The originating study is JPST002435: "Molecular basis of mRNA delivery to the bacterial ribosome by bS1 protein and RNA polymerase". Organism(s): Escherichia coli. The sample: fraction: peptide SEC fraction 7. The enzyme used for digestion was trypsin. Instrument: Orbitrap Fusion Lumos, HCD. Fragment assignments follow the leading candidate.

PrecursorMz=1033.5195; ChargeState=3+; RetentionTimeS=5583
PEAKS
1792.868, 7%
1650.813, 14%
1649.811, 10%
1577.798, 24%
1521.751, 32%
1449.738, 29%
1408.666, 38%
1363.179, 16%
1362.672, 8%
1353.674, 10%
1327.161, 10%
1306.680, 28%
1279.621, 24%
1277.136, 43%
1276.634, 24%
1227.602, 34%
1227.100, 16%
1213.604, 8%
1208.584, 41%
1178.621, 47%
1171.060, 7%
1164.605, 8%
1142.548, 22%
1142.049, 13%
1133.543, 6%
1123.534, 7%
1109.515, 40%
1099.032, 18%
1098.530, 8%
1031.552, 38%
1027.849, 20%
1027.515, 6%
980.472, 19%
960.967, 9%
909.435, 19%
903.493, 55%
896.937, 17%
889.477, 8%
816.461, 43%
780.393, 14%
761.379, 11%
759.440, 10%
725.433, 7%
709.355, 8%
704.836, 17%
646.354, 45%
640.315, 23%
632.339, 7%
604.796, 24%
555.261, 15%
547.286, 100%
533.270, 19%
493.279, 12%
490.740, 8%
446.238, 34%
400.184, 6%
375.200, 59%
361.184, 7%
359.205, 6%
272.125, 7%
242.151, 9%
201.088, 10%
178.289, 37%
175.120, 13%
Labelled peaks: 175.120 y1 +R | 375.200 y3 +GE[+14.0157] | 446.238 y4 +A | 547.286 y5 +T | 646.354 y6 +V | 759.440 y7 +L | 816.461 y8 +G | 903.493 y9 +S | 1031.552 y10 +Q | 1178.621 y11 +F | 1306.680 y12 +Q | 1449.738 y13 +E[+14.0157] | 1577.798 y14 +Q | 493.279 b4 | 709.355 b6 +SE | 780.393 b7 +A | 909.435 b8 +E | 980.472 b9 +A | 490.740 b9 2+ | 1109.515 b10 +E | 555.261 b10 2+ | 1208.584 b11 +V | 604.796 b11 2+ | 1279.621 b12 +A | 640.315 b12 2+ | 1408.666 b13 +E | 704.836 b13 2+ | 1521.751 b14 +I | 761.379 b14 2+ | 1649.811 b15 +Q | 1792.868 b16 +E[+14.0157] | 896.937 b16 2+ | 960.967 b17 2+ +Q | 1098.530 b19 2+ +FQ | 1142.049 b20 2+ +S | 1227.100 b22 2+ +GL | 1276.634 b23 2+ +V | 1327.161 b24 2+ +T | 1362.672 b25 2+ +A | 1133.543 b20-NH3 2+ | 1353.674 b25-H2O 2+ | 1027.515 precursor-H2O 3+ | 1027.849 precursor-NH3 3+ | 201.088 int EA | 242.151 int IQ | 272.125 int QE[+14.0157] | 400.184 int QE[+14.0157]Q | 1099.032 b19 2+ isotope | 1142.548 b20 2+ isotope | 1227.602 b22 2+ isotope | 1277.136 b23 2+ isotope | 1363.179 b25 2+ isotope | 1650.813 b15 isotope
Best candidate: HEIISEAEAEVAEIQE[+14.0157]QFQSGLVTAGE[+14.0157]R
P(correct): 90%
Elemental formula: C133H212N36O49 | Monoisotopic mass: 3097.5204 Da | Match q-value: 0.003 | Source protein: DNA-directed RNA polymerase subunit beta' (rpoC, P0A8T8) | Protein positions: 651-678 | Species: Escherichia coli | Measured neutral mass: 3097.537 Da